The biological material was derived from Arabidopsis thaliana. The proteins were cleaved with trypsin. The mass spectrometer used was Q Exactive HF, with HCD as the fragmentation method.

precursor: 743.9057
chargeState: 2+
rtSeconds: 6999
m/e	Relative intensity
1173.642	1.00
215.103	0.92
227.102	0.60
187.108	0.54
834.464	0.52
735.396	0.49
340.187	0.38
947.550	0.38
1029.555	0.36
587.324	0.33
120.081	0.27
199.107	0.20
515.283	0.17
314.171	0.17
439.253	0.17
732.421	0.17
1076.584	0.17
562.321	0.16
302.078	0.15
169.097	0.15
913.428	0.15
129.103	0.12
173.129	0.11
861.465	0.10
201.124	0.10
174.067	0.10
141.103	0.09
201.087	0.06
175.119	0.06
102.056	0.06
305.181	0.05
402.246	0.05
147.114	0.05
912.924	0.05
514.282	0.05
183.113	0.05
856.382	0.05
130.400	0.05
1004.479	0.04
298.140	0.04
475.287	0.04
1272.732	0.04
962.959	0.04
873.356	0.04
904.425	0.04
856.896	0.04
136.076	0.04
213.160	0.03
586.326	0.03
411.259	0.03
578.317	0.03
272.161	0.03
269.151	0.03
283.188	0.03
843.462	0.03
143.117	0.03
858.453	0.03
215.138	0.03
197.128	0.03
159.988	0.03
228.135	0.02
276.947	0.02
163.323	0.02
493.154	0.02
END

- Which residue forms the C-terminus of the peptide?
  R, arginine.

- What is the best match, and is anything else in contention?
  DVVPEIVFWNLR
Confidence in the match: confident, 99%

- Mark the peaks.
  1173.642  y9
215.103  b2
227.102  int(PE)
187.108  a2
834.464  y6
735.396  y5
340.187  int(PEI)
947.550  y7
587.324  y9(2+)
120.081  imm. F
199.107  int(PE-28)
314.171  b3
439.253  int(VPEI)
1076.584  y8
175.119  y1
102.056  imm. E
402.246  y3
213.160  int(IV)
586.326  int(PEIVF)
578.317  y9-18(2+)
197.128  int(VP)
228.135  int(NL)